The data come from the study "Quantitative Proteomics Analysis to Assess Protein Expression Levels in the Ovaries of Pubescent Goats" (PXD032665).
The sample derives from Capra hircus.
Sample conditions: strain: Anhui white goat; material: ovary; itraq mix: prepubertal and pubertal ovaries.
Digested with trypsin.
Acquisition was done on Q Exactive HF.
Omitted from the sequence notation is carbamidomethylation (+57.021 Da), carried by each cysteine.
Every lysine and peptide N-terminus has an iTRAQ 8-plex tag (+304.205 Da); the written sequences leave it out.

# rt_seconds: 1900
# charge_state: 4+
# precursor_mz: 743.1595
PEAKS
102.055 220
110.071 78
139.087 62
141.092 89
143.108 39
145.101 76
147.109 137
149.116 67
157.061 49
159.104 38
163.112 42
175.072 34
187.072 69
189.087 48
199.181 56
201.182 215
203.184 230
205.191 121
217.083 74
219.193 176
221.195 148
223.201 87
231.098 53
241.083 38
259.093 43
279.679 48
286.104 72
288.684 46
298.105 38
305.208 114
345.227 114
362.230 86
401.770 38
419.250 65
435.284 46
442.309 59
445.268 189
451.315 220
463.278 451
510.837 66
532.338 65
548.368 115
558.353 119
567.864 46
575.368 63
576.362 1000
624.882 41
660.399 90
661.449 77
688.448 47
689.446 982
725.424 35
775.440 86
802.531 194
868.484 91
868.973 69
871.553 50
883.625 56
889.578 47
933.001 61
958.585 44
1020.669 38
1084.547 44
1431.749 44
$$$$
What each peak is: y1+ +K 451.315; y2+ +K 883.625; y2++ 442.309; y3+ +H 1020.669; y3++ 510.837; y4++ +N 567.864; y5++ +N 624.882; y6++ +A 660.399; y8++ +TE 775.440; y10++ +GE 868.484; y11++ +E 933.001; y14++ +SSE 1084.547; b1+ +G 362.230; b2+ +T 463.278; b3+ +I 576.362; b4+ +L 689.446; b5+ +I 802.531; b2-H2O+ 445.268; b3-H2O+ 558.353; b6-H2O+ 871.553; b7-H2O+ 958.585; a2+ 435.284; a3+ 548.368; a4+ 661.449; internal SS-H2O 157.061; internal SS 175.072; internal EG 187.072; internal SE-CO 189.087; internal SE 217.083; internal ET 231.098; internal EE 259.093; imm. E 102.055; imm. H 110.071; tag ion 305.208
Candidates, best first:
#1 GTILISSEEGETEANNHKK, probability 99%
Modified residues: only the fixed ones
Elemental formula: C106[13C]21H213N34[15N]3O43
Precursor mass error: -4.9 ppm
Intensity explained: 68%
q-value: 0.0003
Order not shown by the fragments: S6-E8, G10-E11, T12-E13